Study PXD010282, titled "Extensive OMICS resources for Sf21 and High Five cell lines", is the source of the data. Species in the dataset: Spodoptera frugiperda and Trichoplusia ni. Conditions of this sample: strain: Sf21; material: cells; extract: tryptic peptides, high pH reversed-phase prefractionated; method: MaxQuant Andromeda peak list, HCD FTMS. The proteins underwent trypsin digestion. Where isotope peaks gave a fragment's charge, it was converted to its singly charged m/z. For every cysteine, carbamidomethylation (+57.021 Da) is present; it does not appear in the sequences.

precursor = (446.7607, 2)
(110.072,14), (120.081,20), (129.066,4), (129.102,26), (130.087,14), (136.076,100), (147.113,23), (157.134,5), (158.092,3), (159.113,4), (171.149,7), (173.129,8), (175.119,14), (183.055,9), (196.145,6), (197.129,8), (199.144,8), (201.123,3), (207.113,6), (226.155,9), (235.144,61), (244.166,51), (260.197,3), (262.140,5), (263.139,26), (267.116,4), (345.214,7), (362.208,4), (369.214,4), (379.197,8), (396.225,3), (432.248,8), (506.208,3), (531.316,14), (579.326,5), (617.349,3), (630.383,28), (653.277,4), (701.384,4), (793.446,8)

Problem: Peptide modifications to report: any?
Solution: The answer is no.

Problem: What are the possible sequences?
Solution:
- VYVVSTPK	0.99

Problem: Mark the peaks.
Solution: 129.10 y1-H2O, 130.09 y1-NH3, 136.08 imm(Y), 147.11 y1, 171.15 internal-VV-CO, 199.14 internal-VV, 226.16 y2-H2O, 235.14 a2, 244.17 y2, 263.14 b2, 345.21 y3, 362.21 b3, 432.25 y4, 531.32 y5, 630.38 y6, 793.45 y7

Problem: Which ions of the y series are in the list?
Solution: y1, y2, y3, y4, y5, y6 and y7.

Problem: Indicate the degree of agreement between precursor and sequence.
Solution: Calc. m/z 446.7606, error +0.3 ppm.

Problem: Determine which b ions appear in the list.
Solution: b2 and b3.

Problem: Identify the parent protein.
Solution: Helicase SKI2W isoform X1 (LOC118275615, A0A9R0EVY7, Spodoptera frugiperda), residues 470 to 477 (shared; other genes: 2).